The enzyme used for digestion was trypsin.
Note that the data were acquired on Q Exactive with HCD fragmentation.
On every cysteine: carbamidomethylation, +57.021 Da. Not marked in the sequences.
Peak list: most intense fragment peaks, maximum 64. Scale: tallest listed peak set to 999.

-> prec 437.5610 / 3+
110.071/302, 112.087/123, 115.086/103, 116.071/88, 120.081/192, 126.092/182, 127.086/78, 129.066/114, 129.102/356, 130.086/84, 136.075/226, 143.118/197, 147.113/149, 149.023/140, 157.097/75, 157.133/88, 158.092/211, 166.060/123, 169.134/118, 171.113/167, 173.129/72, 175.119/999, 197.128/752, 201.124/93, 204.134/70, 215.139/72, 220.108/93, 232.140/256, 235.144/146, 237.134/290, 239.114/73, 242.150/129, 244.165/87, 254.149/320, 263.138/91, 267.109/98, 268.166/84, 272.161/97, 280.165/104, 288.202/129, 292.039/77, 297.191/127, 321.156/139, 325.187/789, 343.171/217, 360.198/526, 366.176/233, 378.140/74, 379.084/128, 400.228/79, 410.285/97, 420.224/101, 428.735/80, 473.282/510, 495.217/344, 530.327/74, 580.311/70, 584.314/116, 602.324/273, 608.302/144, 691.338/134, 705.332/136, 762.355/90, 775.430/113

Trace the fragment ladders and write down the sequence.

The precursor sits at m/z 437.5610 with charge 3+, so the neutral mass is 1309.661 Da.

y series, reading in from the C-terminus, initial value water plus a proton (19.018):
y1 175.119: +156.101 = R
y2 232.140: +57.021 = G
y3 360.198: +128.058 = Q
y4 473.282: +113.084 = L/I
y5 602.324: +129.042 = E
Spacing between the final y ion and MH+: 708.34 = an unassigned stretch

b series from the N-terminal end, starting value H+ (1.007):
b2 237.134: +236.127 = a gap that fits H + V (order open)
b3 366.176: +129.042 = E
b4 495.217: +129.041 = E
b5 608.302: +113.085 = L/I

Joining the ladders at b 608.302 and y 602.324: 101.05 = T

These singly charged ions give only part of the sequence: {236.127}EELTELQGR. L is written for L/I.

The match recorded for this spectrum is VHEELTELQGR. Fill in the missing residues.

236.127: VH, 236.127 by calculation
Total: 1309.663 Da calculated, 1309.661 Da from the precursor.

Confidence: confident
Assignments: 110.071 H immonium, 112.087 R-17 immonium, 158.092 y1-17, 175.119 y1, 232.140 y2, 237.134 b2, 343.171 y3-17, 360.198 y3, 366.176 b3, 473.282 y4, 495.217 b4, 580.311 a5, 584.314 y5-18, 602.324 y5, 608.302 b5, 691.338 b6-18